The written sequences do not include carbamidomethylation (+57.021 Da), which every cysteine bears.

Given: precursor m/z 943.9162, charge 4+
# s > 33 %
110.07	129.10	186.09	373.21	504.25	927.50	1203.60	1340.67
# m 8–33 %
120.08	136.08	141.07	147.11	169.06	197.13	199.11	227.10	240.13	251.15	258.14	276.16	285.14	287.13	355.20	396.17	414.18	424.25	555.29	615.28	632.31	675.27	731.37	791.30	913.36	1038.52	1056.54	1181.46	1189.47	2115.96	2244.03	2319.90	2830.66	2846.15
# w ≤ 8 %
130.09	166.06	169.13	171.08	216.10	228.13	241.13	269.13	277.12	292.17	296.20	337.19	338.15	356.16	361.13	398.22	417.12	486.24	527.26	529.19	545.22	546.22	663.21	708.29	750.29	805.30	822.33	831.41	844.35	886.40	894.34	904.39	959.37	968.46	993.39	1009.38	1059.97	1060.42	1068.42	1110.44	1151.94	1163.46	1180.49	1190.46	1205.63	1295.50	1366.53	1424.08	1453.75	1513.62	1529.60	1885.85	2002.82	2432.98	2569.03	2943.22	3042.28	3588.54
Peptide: ANTSGDFEKDDDAYKTEDSDDIHFEPVVQMPEK
Confidence: almost certain, 99%
Monoisotopic mass: 3771.6370 Da; Backbone bonds with an ion: 23 of 32; Neutral mass: 3771.636 Da
Fragment annotation: 373.21 -> y3 | 927.50 -> y8 | 110.07 -> immonium H | 129.10 -> y1-18 | 1203.60 -> y10 | 1340.67 -> y11 | 504.25 -> y4 | 186.09 -> b2 | 1056.54 -> y9 | 2319.90 -> b21 | 2115.96 -> y18 | 136.08 -> immonium Y | 227.10 -> internal-EP | 731.37 -> y6 | 555.29 -> internal-PVVQM | 424.25 -> internal-PVVQ | 251.15 -> internal-IH | 147.11 -> y1 | 169.06 -> b2-17 | 287.13 -> b3 | 632.31 -> y5 | 2846.15 -> b25 | 258.14 -> y2-18 | 2244.03 -> y19 | 355.20 -> y3-18 | 285.14 -> internal-HF | 1038.52 -> y9-18 | 615.28 -> y5-17 | 414.18 -> internal-HFE | 199.11 -> internal-EP-28 | 396.17 -> internal-HFE-18 | 675.27 -> b7-18 | 276.16 -> y2 | 120.08 -> immonium F | 197.13 -> internal-PV | 1529.60 -> b14 | 1453.75 -> y12 | 296.20 -> internal-PVV | 130.09 -> y1-17 | 1295.50 -> b12 | 169.13 -> internal-PV-28 | 2432.98 -> b22 | 292.17 -> internal-YK | 1885.85 -> y16 | 1151.94 -> b21-17(2+) | 2943.22 -> b26 | 1163.46 -> b11-17 | 822.33 -> b8 | 277.12 -> internal-FE | 269.13 -> b3-18 | 2002.82 -> b18 | 486.24 -> y4-18 | 356.16 -> b4-18 | 1366.53 -> b13 | 398.22 -> internal-IHF | 3042.28 -> b27 | 527.26 -> internal-IHFE | 805.30 -> b8-17 | 361.13 -> internal-TSGD | 529.19 -> b6-17 | 228.13 -> internal-VQ | 546.22 -> b6 | 216.10 -> internal-NT | 417.12 -> internal-DDDA | 993.39 -> b18-17(2+) | 1180.49 -> b11

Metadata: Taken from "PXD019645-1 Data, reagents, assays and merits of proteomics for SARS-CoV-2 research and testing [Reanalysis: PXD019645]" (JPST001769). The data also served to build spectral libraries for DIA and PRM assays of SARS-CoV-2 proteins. Digested with trypsin. Mass spectrometer: Orbitrap Fusion Lumos.